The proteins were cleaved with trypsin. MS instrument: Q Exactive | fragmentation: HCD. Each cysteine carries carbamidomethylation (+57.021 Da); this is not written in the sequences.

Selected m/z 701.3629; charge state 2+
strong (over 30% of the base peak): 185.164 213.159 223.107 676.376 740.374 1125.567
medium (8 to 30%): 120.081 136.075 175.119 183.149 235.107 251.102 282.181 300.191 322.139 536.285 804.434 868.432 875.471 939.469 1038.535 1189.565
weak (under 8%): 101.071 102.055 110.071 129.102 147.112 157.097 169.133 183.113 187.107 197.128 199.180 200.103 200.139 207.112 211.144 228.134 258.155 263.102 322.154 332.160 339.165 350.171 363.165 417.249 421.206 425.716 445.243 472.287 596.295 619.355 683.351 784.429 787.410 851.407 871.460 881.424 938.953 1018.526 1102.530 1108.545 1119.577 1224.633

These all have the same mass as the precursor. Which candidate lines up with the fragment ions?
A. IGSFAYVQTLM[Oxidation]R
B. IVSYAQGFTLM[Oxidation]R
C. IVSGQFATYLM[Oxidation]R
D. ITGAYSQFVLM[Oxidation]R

The answer is B.

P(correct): 0.99
Fragment matches:
imm Q 101.071
imm F 120.081
imm Y 136.075
y(1) 175.119
a(2) 185.164
int. VS 187.107
int. AQ 200.103
int. YA-28 207.112
b(2) 213.159
int. SY-28 223.107
int. YA 235.107
int. SY 251.102
y(2)-64 258.155
b(3)-18 282.181
b(3) 300.191
int. SYA 322.139
y(2) 322.154
int. VSY-18 332.160
int. VSY 350.171
int. YAQ 363.165
int. VSYA 421.206
y(7)-18^2 425.716
b(4)-18 445.243
y(4)-64 472.287
y(4) 536.285
y(5)-64 619.355
y(6)-64 676.376
y(5) 683.351
y(6) 740.374
y(7)-64 804.434
y(7)-17 851.407
y(7) 868.432
y(8)-64 875.471
y(8) 939.469
y(9)-64 1038.535
y(9) 1102.530
y(10)-64 1125.567
y(10) 1189.565
y(11)-64 1224.633